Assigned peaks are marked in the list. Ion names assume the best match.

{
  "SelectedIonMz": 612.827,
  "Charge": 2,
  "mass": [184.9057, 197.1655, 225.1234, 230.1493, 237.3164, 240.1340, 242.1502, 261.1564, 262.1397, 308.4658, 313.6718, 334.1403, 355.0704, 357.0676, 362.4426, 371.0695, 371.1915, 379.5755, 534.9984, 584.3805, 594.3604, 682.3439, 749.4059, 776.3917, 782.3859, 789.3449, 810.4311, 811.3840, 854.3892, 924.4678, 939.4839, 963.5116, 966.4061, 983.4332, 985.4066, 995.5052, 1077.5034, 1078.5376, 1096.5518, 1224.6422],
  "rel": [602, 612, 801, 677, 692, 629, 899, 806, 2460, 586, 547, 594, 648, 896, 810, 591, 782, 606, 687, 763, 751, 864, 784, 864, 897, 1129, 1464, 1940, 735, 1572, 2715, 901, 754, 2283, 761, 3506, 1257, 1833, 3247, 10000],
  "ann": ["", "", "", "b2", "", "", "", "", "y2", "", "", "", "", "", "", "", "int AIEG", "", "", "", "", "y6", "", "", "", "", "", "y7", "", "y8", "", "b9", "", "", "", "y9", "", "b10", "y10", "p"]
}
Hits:
1. KTAIEGSYIDK (confidence 99%)
Modified residues: none
Monoisotopic mass: 1223.6398 Da
Intensity explained: 52%
Cleavages seen: 7 of 10
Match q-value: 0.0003
Cleavage: one end was not made by the enzyme

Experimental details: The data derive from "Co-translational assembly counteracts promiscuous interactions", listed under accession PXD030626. The sample is from Saccharomyces cerevisiae. Conditions of this sample: material: affinity pull-down eluate. The protease used was trypsin. The spectra were recorded on Orbitrap Fusion Lumos. Multiply charged fragments may be listed at their singly charged m/z, since the data were charge-deconvoluted.